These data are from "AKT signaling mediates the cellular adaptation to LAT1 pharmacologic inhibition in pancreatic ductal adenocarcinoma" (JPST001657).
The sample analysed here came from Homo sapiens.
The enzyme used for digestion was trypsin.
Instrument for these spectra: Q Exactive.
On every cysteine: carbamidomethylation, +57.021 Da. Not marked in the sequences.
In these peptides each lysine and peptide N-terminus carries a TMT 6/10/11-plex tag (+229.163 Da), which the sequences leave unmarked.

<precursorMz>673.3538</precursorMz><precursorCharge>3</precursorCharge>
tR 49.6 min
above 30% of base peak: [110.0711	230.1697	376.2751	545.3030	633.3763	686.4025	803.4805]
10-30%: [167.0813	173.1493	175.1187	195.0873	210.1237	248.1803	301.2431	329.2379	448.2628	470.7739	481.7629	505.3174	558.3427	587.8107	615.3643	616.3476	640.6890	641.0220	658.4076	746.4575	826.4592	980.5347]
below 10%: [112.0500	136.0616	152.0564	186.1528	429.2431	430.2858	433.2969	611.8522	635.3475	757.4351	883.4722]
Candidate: VTQGAAS(ph)PGHGIQEK
Match confidence: 99%
Elemental formula: C78[13C]8H143N22[15N]2O29P | Mass error: -0.2 ppm | Intensity explained: 72% | Backbone bonds with an ion: 12 of 14 | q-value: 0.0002 | Protein: Sp110 nuclear body protein (SP110, Q9HB58) | Location: 374-388 | Taxon: Homo sapiens | Precursor neutral mass: 2017.040 Da | Stretches of unproven order: S7-G9
Fragment assignments: 376.2751 = y1, 505.3174 = y2, 633.3763 = y3, 746.4575 = y4, 803.4805 = y5, 470.7739 = y6 2+, 329.2379 = b1, 430.2858 = b2, 558.3427 = b3, 615.3643 = b4, 686.4025 = b5, 757.4351 = b6, 616.3476 = y3-NH3, 826.4592 = b7-H3PO4, 980.5347 = b9-H3PO4, 587.8107 = b11-H3PO4 2+, 301.2431 = a1, 658.4076 = a5, 640.6890 = precursor-H3PO4 3+, 195.0873 = int GH, 110.0711 = immonium H, 230.1697 = intact tag, 641.0220 = precursor-H3PO4 3+ isotope